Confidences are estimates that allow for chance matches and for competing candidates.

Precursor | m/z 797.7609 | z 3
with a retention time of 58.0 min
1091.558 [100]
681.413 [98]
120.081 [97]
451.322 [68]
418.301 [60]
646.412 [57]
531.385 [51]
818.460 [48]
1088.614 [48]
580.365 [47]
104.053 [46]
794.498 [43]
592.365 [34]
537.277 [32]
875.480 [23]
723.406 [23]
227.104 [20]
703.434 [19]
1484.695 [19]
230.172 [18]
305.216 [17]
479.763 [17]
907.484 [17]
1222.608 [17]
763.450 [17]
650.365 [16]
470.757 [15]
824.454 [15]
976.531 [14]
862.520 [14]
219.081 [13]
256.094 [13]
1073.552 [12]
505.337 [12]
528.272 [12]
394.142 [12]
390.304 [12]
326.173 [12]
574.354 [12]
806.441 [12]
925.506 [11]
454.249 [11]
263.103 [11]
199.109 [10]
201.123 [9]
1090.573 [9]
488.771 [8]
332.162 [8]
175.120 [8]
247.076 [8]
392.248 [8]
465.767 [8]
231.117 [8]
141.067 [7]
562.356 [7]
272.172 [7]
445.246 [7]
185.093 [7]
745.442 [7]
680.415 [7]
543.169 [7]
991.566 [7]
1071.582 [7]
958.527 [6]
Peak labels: b8 1091.558, y3 681.413, immonium F 120.081, y1 451.322, b1 418.301, b3 646.412, b2 531.385, b5 818.460, y2 580.365, immonium M 104.053, y4 794.498, b6 875.480, b4 703.434, b11 1484.695, cleaved tag 305.216, b9 1222.608, b7 976.531, int DM-28 219.081, b8-18 1073.552, int DMF 394.142, a1 390.304, int FD 263.103, int DM 247.076, y2-18 562.356, b7-18 958.527
Best hit: [+304.2071]-IIDGDGTDMFDIITEK[+304.2071]
How sure: 0.99
Other contenders: nothing close
Calculated mass: 2390.2536 Da
Error: +3.0 ppm
Intensity explained: 64%
Backbone bonds with an ion: 14 of 15
Neutral mass: 2390.261 Da
Further peaks fit a co-eluting peptide: [+304.2071]-SISMTTFTEPEVLFLQSR (3+, m/z 797.43): y1 175.120, b3 592.365, y5 650.365, b4 723.406, y6 763.450, b5 824.454, y7 862.520, b6 925.506, y8 991.566, y9 1088.614

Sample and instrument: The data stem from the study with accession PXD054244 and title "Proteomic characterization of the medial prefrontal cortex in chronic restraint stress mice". organism=Mus musculus. Conditions of this sample: material: medial prefrontal cortex. The peptides result from digestion with trypsin. Measurements were performed with Orbitrap Fusion Lumos as the instrument.